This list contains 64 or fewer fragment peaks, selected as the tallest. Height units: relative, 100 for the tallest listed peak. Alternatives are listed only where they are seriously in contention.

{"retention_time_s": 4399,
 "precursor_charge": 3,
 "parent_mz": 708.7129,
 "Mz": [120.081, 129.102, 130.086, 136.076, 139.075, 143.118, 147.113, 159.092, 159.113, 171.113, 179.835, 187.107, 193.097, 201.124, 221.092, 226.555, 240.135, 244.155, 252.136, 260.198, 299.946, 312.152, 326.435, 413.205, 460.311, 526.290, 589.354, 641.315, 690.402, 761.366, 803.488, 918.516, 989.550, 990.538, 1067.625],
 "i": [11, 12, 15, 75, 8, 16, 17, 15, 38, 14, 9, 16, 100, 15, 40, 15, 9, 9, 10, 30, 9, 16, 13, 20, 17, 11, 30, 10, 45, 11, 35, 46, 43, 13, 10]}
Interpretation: GYTSWAIGLSVADLTESILK (high, 90%)
Mods: none; Calculated mass: 2123.1150 Da; Precursor error: +0.9 ppm; Protein match: L-lactate dehydrogenase A-like 6B (LDHAL6B, Q9BYZ2); Position in protein: 295-314; Organism: Homo sapiens; Observed mass: 2123.117 Da
Assigned peaks: 147.113 y1; 260.198 y2; 460.311 y4; 589.354 y5; 690.402 y6; 803.488 y7; 918.516 y8; 989.550 y9; 221.092 b2; 129.102 y1-H2O; 130.086 y1-NH3; 761.366 b7-H2O; 193.097 a2; 143.118 int. IG-CO; 159.113 int. SV-CO; 171.113 int. IG; 187.107 int. SV; 201.124 int. LS; 136.076 imm(Y); 159.092 imm(W)

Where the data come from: Taxonomy: Homo sapiens. Conditions of this sample: material: ejaculated spermatozoa. Peptides were produced with trypsin as the protease. The data were collected using HCD fragmentation.